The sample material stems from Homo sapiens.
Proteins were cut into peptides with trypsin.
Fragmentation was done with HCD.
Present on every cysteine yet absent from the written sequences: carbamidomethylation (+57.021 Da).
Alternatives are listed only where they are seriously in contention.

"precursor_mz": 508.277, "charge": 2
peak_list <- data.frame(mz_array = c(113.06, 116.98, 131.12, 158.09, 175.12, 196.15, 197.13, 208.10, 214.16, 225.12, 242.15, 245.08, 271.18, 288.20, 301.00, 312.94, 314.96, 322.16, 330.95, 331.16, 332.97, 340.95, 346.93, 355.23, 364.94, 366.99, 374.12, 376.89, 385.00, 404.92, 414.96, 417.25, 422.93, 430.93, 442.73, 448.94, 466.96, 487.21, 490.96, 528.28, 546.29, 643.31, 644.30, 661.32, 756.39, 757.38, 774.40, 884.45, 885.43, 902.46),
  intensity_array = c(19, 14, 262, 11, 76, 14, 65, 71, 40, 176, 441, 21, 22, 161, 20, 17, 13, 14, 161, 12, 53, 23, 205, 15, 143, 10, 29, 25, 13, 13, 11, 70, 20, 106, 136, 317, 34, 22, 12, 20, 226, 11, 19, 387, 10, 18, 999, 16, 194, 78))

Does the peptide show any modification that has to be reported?
Yes. Reportable: deamidation on Q6.

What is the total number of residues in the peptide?
A total of 8 residues.

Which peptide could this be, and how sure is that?
LQIDEQ[Deamidated]LR (0.99)

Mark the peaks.
158.09: y(1)-NH3
175.12: y(1)
214.16: a(2)
225.12: b(2)-NH3
242.15: b(2)
245.08: int. DE
271.18: y(2)-NH3
288.20: y(2)
322.16: y(5)-H2O²⁺
331.16: y(5)²⁺
355.23: b(3)
374.12: int. DEQ[Deamidated]
417.25: y(3)
442.73: y(7)-H2O²⁺
487.21: int. IDEQ[Deamidated]
528.28: y(4)-H2O
546.29: y(4)
643.31: y(5)-H2O
644.30: y(5)-NH3
661.32: y(5)
756.39: y(6)-H2O
757.38: y(6)-NH3
774.40: y(6)
884.45: y(7)-H2O
885.43: y(7)-NH3
902.46: y(7)

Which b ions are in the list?
b2 and b3.

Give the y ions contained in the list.
y1, y2, y3, y4, y5, y6 and y7.

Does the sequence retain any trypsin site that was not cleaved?
No.

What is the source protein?
RNA-binding protein FXR1 (FXR1, P51114), residues 369 to 376 (not unique: other genes encoding it, 2).